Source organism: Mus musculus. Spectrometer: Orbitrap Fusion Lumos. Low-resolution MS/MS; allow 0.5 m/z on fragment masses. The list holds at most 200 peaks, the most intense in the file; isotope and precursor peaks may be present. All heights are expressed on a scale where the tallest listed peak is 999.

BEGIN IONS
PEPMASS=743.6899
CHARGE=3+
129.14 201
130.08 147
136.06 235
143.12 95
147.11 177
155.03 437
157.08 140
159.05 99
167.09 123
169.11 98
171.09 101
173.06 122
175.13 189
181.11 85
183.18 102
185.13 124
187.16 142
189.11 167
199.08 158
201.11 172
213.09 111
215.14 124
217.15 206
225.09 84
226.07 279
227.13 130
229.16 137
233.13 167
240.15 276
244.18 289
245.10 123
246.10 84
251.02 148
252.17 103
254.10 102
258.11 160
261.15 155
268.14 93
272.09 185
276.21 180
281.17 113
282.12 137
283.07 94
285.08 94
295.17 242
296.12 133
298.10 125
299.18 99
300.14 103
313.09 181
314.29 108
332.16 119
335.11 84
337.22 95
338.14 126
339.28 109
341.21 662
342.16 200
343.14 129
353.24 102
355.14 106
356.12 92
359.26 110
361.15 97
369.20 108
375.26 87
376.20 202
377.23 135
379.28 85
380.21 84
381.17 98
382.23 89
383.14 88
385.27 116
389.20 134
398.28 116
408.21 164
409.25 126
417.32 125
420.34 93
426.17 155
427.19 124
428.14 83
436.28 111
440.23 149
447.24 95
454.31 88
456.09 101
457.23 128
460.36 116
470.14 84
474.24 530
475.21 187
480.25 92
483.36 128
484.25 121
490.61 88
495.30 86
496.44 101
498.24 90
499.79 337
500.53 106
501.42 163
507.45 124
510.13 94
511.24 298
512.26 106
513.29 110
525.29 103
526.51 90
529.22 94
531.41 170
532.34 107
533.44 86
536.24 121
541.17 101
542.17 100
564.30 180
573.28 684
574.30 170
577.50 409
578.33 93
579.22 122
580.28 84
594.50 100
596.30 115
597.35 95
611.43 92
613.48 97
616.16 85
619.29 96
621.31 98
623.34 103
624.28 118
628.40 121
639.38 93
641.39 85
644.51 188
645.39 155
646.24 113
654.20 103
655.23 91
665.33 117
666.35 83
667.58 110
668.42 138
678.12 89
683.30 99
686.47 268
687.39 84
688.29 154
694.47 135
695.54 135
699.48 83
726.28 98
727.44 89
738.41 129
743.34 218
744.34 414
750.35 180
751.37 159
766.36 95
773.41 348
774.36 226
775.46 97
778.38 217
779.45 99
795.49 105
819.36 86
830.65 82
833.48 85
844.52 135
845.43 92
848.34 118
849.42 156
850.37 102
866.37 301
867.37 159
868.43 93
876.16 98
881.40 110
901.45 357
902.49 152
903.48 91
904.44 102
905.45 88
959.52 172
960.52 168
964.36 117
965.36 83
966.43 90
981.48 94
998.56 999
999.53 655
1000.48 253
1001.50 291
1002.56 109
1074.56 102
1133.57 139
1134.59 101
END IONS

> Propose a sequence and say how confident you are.
* QSGT(ph)PPGMGAPGIPGASIVGGAGGR: 0.85
* QS(ph)GTPPGMGAPGIPGASIVGGAGGR: 0.05
Localization is not certain.

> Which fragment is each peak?
y1 175.13; y6 474.24; y6 isotope 475.21; y12++ 499.79; y7 573.28; y7 isotope 574.30; y8 686.47; y8 isotope 687.39; y9 773.41; y9 isotope 774.36; y10 844.52; y10 isotope 845.43; b10-H3PO4 866.37; b10-H3PO4 isotope 867.37; y11 901.45; y11 isotope 902.49; b10 964.36; b10 isotope 965.36; y12 998.56

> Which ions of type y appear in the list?
y1, y6, y7, y8, y9, y10, y11 and y12.

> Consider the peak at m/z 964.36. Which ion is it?
m/z 964.36 = b10; the first 10 residues (QSGTPPGMGA), charge 1+.